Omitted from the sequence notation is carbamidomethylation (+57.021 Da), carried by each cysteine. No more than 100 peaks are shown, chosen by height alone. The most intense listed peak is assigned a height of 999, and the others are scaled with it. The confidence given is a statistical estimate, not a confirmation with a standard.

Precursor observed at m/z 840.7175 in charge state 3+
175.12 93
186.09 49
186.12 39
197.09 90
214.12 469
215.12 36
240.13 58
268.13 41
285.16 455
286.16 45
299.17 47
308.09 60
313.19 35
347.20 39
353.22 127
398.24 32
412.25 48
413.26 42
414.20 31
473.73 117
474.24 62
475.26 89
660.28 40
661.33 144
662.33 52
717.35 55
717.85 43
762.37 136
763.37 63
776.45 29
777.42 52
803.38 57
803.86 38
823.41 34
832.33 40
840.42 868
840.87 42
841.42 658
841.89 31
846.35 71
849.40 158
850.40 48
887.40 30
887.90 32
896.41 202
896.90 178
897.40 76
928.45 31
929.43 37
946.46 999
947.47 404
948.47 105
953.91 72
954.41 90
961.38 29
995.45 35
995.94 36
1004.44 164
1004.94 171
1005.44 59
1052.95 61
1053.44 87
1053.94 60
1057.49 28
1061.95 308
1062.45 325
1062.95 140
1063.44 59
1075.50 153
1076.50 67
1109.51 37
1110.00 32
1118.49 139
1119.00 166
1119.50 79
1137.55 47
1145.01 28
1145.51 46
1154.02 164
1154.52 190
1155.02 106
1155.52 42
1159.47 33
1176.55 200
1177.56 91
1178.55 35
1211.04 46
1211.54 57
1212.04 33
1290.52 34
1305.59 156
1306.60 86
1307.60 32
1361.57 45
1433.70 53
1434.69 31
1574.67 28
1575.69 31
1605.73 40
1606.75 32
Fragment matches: 175.12 = y1+ | 347.20 = y3+ | 475.26 = y4+ | 661.33 = y6+ | 762.37 = y7+ | 849.40 = y8+ | 946.46 = y9+ | 473.73 = y9++ | 1075.50 = y10+ | 1176.55 = y11+ | 1305.59 = y12+ | 717.35 = y13++ | 1605.73 = y15+ | 896.41 = y17++ | 953.91 = y18++ | 1004.44 = y19++ | 1061.95 = y20++ | 1118.49 = y21++ | 1154.02 = y22++ | 1211.04 = y23++ | 214.12 = b2+ | 285.16 = b3+ | 398.24 = b4+ | 1574.67 = b15+ | 928.45 = y9-H2O+ | 929.43 = y9-NH3+ | 1057.49 = y10-H2O+ | 887.40 = y17-H2O++ | 1052.95 = y20-H2O++ | 1053.44 = y20-NH3++ | 1145.01 = y22-H2O++ | 1145.51 = y22-NH3++ | 197.09 = b2-NH3+ | 268.13 = b3-NH3+ | 186.12 = a2+ | 186.09 = internal-NA | 299.17 = internal-NAL | 414.20 = internal-NALD | 215.12 = b2+ iso1 | 286.16 = b3+ iso1 | 474.24 = y9++ iso1 | 662.33 = y6+ iso1 | 717.85 = y13++ iso1 | 763.37 = y7+ iso1 | 850.40 = y8+ iso1 | 887.90 = y17-H2O++ iso1 | 896.90 = y17++ iso1 | 897.40 = y17++ iso2 | 947.47 = y9+ iso1 | 948.47 = y9+ iso2 | 954.41 = y18++ iso1 | 1004.94 = y19++ iso1 | 1005.44 = y19++ iso2 | 1062.45 = y20++ iso1 | 1062.95 = y20++ iso2 | 1076.50 = y10+ iso1 | 1119.00 = y21++ iso1 | 1119.50 = y21++ iso2 | 1154.52 = y22++ iso1 | 1155.02 = y22++ iso2 | 1155.52 = y22++ iso3 | 1177.56 = y11+ iso1 | 1178.55 = y11+ iso2 | 1211.54 = y23++ iso1 | 1212.04 = y23++ iso2 | 1306.60 = y12+ iso1 | 1307.60 = y12+ iso2
Likeliest peptide: VNALDTDGEGDKETEPSTGEQATR [secure]
PTMs: none; Molecular formula: C100H162N30O46; Calculated mass: 2519.1259 Da; Error: +1.9 ppm; Explained intensity: 73%; Cleavages seen: 19 of 23; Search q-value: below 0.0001; Residues the ladder does not order: G8-E9, G10-D11, G19-E20, A22-T23

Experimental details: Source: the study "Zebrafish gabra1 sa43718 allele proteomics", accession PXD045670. Organism of origin: Danio rerio. TCA precipitation, PreOmics iST tryptic digestion, C18 nanoLC (180 min gradient), Q Exactive Plus DDA top10 positive mode, label-free spectral counts. Sample conditions: material: whole brain homogenate. Digestion of the proteins employed trypsin.